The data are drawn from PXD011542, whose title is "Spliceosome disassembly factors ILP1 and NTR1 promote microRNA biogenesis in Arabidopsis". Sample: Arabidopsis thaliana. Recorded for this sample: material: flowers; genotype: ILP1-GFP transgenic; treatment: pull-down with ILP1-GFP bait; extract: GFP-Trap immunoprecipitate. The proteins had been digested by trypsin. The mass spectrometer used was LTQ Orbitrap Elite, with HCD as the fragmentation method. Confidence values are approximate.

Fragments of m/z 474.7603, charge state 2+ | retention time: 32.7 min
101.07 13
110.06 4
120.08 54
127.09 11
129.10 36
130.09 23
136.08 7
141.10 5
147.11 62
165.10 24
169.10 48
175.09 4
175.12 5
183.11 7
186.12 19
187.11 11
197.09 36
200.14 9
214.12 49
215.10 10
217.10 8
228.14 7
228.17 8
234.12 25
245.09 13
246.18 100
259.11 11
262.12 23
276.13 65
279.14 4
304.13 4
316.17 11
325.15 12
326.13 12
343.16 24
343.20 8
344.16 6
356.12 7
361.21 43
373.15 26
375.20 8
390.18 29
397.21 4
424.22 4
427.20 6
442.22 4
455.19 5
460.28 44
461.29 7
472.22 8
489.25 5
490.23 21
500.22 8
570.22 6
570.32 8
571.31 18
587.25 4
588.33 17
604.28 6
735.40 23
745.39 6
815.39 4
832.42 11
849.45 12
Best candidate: VNFQVDVK, probability 0.99
Calculated monoisotopic mass: 947.5076 Da
Precursor mass error: -1.7 ppm
Bonds covered: 7 of 7
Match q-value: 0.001
Stretches of unproven order: none
Identified fragments: 246.18 y2+, 276.13 FQ internal, 147.11 y1+, 120.08 imm F, 214.12 b2+, 460.28 y4+, 361.21 y3+, 129.10 y1-H2O+, 197.09 b2-NH3+, 390.18 NFQ internal, 234.12 NF-CO internal, 343.16 QVD internal, 262.12 NF internal, 735.40 y6+, 130.09 y1-NH3+, 490.23 FQVD internal, 186.12 a2+, 571.31 y5-NH3+, 588.33 y5+, 101.07 imm Q, 849.45 y7+, 187.11 VD-CO internal, 832.42 y7-NH3+, 215.10 VD internal, 200.14 QV-CO internal, 343.20 y3-H2O+, 570.32 y5-H2O+, 472.22 b4-NH3+, 228.17 y2-H2O+, 375.20 FQV internal, 228.14 QV internal, 344.16 b3-NH3+, 489.25 b4+